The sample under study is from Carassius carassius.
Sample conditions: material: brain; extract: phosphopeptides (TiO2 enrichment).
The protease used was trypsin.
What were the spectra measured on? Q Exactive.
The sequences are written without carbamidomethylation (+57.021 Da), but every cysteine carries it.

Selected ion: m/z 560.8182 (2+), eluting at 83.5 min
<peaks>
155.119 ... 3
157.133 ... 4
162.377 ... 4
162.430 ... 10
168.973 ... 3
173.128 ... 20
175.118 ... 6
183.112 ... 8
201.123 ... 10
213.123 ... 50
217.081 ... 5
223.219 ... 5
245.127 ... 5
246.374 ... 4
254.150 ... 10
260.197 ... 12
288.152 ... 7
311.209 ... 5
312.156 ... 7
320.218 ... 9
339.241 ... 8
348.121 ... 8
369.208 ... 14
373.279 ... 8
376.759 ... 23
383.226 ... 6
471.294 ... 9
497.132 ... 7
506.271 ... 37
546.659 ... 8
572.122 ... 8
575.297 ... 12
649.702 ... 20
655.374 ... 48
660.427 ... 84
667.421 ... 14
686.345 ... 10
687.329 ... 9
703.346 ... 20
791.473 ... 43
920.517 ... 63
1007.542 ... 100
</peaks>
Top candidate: LSEMSVTLLK
Confidence in the match: 0.99
Modified residues: none | Monoisotopic mass: 1119.6209 Da | Matched intensity: 49% | Bond coverage: 6 of 9 | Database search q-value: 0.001 | Protein match: plus-end-directed kinesin ATPase (LOC113050630, A0A6P6KB72) | Protein positions: 1598-1607 | Measured neutral mass: 1119.622 Da
Labelled peaks: 173.128 [a2+], 183.112 [b2-H2O+], 201.123 [b2+], 217.081 [internal-SE], 260.197 [y2+], 312.156 [b3-H2O+], 348.121 [internal-SEM], 373.279 [y3+], 660.427 [y6+], 791.473 [y7+], 920.517 [y8+], 1007.542 [y9+]